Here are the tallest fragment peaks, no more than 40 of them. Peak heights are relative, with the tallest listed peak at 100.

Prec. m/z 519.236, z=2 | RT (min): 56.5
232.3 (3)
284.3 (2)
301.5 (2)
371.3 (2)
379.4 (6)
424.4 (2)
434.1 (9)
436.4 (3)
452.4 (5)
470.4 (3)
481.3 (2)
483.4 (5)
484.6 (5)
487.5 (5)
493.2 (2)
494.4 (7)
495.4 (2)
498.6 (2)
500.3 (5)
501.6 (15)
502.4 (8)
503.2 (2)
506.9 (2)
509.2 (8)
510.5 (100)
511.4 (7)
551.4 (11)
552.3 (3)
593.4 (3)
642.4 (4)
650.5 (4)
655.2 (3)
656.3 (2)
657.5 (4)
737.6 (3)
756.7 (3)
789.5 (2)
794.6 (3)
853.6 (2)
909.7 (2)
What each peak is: y2 232.3, y3 379.4, y4 551.4, y5 650.5, y6 737.6, y7 794.6, b3-NH3 284.3, b5-NH3 470.4, b6-NH3 642.4, prec-H2O(2+) 510.5, y4 isotope 552.3
Matches:
1. QDGSVD(+57.02)FGR | likely
Precursor neutral mass: 1036.457 Da

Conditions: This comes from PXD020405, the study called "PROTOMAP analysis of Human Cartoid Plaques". Organism of origin: Homo sapiens. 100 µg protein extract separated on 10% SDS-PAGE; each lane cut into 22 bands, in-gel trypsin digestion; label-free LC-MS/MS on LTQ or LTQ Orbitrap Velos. Sample conditions: material: carotid atherosclerotic plaque tissue; clinical group: carotid atherosclerosis; method: SDS-PAGE in-gel tryptic digest, label-free LC-MS/MS; fraction: gel band 1. Protein cleavage by trypsin. Fragmentation: CID. The fragment scans are low resolution (about ±0.5 m/z).